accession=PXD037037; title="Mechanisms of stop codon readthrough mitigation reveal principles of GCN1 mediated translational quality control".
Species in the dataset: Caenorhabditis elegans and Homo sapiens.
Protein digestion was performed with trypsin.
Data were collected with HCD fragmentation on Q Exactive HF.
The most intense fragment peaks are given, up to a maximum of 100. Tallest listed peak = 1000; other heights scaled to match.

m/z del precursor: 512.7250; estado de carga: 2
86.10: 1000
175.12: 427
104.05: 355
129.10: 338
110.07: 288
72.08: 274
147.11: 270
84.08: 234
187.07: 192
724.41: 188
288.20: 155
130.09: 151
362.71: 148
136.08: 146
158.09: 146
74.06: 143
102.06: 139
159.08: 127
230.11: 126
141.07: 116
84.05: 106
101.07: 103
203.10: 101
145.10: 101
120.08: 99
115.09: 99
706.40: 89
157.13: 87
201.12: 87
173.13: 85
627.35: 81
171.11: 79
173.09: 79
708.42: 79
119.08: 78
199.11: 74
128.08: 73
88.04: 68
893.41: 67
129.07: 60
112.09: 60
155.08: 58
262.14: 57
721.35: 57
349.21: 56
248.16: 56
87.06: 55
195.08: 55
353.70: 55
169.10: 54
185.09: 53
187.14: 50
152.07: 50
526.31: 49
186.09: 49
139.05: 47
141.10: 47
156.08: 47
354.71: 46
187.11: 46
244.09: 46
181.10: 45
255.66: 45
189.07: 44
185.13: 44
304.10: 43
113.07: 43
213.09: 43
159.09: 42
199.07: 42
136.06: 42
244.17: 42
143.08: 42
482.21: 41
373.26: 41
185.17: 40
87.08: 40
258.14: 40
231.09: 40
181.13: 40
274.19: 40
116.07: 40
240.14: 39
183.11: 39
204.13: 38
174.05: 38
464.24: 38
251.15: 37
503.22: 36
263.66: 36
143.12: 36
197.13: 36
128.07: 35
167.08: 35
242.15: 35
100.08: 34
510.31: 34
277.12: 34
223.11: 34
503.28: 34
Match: MGDAWDTTK (confidence 0.90)
Modified residues: none
Molecular formula: C43H65N11O16S
Precursor error: +2.2 ppm
Share of listed intensity explained: 21%
Backbone bonds with an ion: 7 of 8
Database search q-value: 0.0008
Protein match: Plant Late Embryo Abundant (LEA) related (lea-1, H2FLL1)
Position in protein: 413-421
Protein's organism: Caenorhabditis elegans
Measured neutral mass: 1023.435 Da
Order not fixed by the main ion series: A4-W5
Peak labels:
- immonium M, 104.05
- y1-H2O, 129.10
- y1, 147.11
- immonium K-NH3, 84.08
- y1-NH3, 130.09
- immonium T, 74.06
- immonium D, 88.04
- y8, 893.41
- y6, 721.35
- y3, 349.21
- y2, 248.16
- b2, 189.07
- b3, 304.10
- immonium W, 159.09
- y4, 464.24